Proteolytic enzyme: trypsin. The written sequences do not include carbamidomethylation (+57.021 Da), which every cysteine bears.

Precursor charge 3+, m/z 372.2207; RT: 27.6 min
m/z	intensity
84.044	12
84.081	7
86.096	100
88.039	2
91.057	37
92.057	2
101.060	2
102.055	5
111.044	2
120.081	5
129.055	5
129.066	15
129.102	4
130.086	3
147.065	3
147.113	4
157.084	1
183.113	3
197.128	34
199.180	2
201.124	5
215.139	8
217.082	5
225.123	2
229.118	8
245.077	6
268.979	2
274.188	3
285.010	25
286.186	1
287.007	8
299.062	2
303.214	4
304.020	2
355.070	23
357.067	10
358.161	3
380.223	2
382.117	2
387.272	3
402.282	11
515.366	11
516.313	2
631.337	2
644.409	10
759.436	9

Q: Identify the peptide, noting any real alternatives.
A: {"EILDEIVRK": "very strong, 99%"}

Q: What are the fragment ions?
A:
- 84.044: imm(E-H2O)
- 84.081: imm(K-NH3)
- 86.096: imm(L/I)
- 88.039: imm(D)
- 102.055: a1
- 129.102: y1-H2O
- 130.086: y1-NH3
- 147.113: y1
- 201.124: internal-LD-CO
- 215.139: a2
- 217.082: internal-DE-CO
- 225.123: b2-H2O
- 229.118: internal-LD
- 245.077: internal-DE
- 286.186: y2-NH3
- 303.214: y2
- 358.161: internal-LDE
- 380.223: y6++
- 402.282: y3
- 515.366: y4
- 644.409: y5
- 759.436: y6

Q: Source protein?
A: Phosphopentomutase (deoB, P56195, Helicobacter pylori), residues 129 to 137.

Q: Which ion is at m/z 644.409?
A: That's y5 at m/z 644.409, in other words the last 5 residues (EIVRK), charge 1+.